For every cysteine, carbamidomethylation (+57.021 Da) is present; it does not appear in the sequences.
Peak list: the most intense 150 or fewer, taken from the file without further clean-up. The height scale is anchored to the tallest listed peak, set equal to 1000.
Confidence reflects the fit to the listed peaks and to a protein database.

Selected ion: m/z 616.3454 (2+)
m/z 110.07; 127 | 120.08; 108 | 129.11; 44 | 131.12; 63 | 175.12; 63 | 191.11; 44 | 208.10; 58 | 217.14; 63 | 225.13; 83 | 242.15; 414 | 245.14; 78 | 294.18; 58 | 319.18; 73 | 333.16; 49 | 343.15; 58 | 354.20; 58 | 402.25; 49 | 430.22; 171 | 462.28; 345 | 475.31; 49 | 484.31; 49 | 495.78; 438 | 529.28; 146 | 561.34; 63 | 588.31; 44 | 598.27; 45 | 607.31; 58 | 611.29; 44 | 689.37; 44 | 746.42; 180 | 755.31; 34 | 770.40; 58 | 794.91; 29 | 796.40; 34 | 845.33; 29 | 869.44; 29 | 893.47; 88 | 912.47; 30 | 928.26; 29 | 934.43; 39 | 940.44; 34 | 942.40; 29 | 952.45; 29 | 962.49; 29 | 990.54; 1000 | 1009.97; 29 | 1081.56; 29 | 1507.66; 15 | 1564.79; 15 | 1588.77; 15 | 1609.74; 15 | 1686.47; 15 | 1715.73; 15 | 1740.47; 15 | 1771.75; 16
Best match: LQPFGQVPAFK
Match probability: 99%
Elemental formula: C60H90N14O14; Theoretical neutral mass: 1230.6761 Da; Precursor mass error: +0.1 ppm; Share of listed intensity explained: 58%; Bonds covered: 6 of 10; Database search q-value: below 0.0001; Observed mass: 1230.676 Da
Fragment matches: 990.54: y9, 495.78: y9 2+, 242.15: b2, 462.28: y4, 746.42: y7, 120.08: immonium F, 893.47: y8, 225.13: b2-NH3, 561.34: y5, 294.18: y2, 333.16: int FGQ

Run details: Experimental condition: organism: Hordeum vulgare; strain: Golden Promise; material: embryo; extract: phosphopeptide enrichment (HAMMOC, titania). Peptides were produced with trypsin as the protease. The spectra were recorded on TripleTOF 5600.